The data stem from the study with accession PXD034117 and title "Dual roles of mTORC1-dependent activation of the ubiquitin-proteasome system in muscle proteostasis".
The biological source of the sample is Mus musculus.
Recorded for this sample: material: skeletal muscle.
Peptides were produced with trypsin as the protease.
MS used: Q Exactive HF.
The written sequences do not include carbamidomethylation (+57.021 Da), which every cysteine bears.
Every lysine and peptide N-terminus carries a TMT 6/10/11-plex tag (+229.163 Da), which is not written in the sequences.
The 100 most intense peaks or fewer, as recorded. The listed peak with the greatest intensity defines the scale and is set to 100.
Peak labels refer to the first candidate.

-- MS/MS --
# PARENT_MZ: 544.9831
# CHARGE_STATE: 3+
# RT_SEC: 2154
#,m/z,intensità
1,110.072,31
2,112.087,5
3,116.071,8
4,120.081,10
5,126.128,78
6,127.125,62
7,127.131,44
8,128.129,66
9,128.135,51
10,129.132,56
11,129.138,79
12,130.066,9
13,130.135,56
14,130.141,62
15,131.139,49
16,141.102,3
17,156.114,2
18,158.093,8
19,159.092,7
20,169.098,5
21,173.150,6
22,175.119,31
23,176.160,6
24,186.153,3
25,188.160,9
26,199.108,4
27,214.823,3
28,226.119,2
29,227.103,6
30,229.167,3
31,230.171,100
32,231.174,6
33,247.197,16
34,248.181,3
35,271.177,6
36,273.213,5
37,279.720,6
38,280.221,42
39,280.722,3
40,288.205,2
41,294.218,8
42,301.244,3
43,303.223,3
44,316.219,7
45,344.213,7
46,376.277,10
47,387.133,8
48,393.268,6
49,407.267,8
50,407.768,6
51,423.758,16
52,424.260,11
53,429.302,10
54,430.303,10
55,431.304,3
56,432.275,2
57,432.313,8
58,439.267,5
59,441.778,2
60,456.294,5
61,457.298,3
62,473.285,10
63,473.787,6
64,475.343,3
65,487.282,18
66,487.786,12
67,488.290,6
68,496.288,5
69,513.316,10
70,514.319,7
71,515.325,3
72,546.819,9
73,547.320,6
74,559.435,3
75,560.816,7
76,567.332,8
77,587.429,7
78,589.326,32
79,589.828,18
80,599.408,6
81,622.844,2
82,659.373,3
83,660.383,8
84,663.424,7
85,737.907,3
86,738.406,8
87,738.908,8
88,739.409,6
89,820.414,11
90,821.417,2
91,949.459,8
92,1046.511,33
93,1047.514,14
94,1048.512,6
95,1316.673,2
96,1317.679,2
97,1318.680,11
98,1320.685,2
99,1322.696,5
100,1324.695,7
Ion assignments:
ion	m/z
y1+ +R	175.119
y2+ +L	288.205
y4+ +PA	456.294
y5+ +G	513.316
y6+ +F	660.383
y7+ +C	820.414
y8+ +E	949.459
y9+ +P	1046.511
b1+ +K	587.429
b1++	294.218
b3++ +PE	407.267
b4++ +C	487.282
b5++ +F	560.816
b6++ +G	589.326
y1-NH3+	158.093
y2-NH3+	271.177
y4-NH3+	439.267
y5-NH3+	496.288
a1+	559.435
int. GPA	226.119
int. PEC	387.133
imm(R-NH3)	112.087
imm(F)	120.081
tag ion	230.171
reporter ion	126.128
reporter ion	127.125
reporter ion	127.131
reporter ion	128.129
reporter ion	128.135
reporter ion	129.132
reporter ion	129.138
reporter ion	130.135
reporter ion	130.141
reporter ion	131.139
tag ion 13C	231.174
b3++ 13C	407.768
y4+ 13C	457.298
b4++ 13C	487.786
b4++ 13C2	488.290
b6++ 13C	589.828
y7+ 13C	821.417
y9+ 13C	1047.514
y9+ 13C2	1048.512
Best hit: KPECFGPALR (0.99)
PTMs: only the fixed ones
Error: +3.1 ppm
Explained intensity: 72%
Backbone bonds with an ion: 8 of 9
Protein match: Ryanodine receptor 1 (Ryr1, E9PZQ0)
Residues: 2361-2370
Order not shown by the fragments: P7-A8